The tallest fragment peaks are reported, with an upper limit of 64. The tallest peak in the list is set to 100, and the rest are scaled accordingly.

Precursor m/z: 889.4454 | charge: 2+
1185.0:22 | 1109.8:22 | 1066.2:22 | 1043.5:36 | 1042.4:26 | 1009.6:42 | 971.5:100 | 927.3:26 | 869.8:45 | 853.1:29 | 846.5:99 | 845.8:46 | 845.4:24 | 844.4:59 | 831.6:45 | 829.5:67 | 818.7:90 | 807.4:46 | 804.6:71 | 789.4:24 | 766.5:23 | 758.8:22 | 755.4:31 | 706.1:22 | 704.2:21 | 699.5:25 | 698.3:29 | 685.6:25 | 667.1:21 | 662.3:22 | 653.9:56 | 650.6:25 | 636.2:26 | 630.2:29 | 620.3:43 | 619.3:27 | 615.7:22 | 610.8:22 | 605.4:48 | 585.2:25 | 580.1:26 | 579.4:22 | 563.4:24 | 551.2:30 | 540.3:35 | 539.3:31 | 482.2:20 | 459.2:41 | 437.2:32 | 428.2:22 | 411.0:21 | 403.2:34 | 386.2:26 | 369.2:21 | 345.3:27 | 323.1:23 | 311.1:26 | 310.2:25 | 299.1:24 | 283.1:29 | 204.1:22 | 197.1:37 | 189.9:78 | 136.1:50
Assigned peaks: y2 204.1, y5 403.2, y6 563.4, y7 662.3, y10 971.5, b1 189.9, b5 619.3, b6 706.1, b7 807.4, y5-NH3 386.2, b7-H2O 789.4
Potential peptides: {"[Acetyl]-M[Oxidation]ISQTSTPVIVC[Carbamidomethyl]GAAGK": "99%"}
Modified residues: acetylation on the N-terminus, oxidation on M1 and carbamidomethylation on C12; Chemical formula: C74H128N20O26S2; Precursor error: +0.7 ppm; Explained intensity: 19%; Bond coverage: 8 of 16; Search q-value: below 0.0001; Protein: 4-hydroxy-tetrahydrodipicolinate reductase (dapB, Q10YI1); Location: 1-17; Precursor neutral mass: 1776.876 Da; Order not fixed by the main ion series: I2-T5, P8-I10, G13-A15, G16-K17

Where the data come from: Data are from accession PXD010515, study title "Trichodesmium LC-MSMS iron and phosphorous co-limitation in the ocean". In terms of species, the sample is from Trichodesmium erythraeum IMS101. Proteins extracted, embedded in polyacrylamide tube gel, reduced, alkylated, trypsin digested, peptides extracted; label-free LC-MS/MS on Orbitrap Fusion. Sample conditions: strain: IMS101. Protease used: trypsin. Spectra from Orbitrap Fusion. Low-resolution MS/MS; allow 0.5 m/z on fragment masses.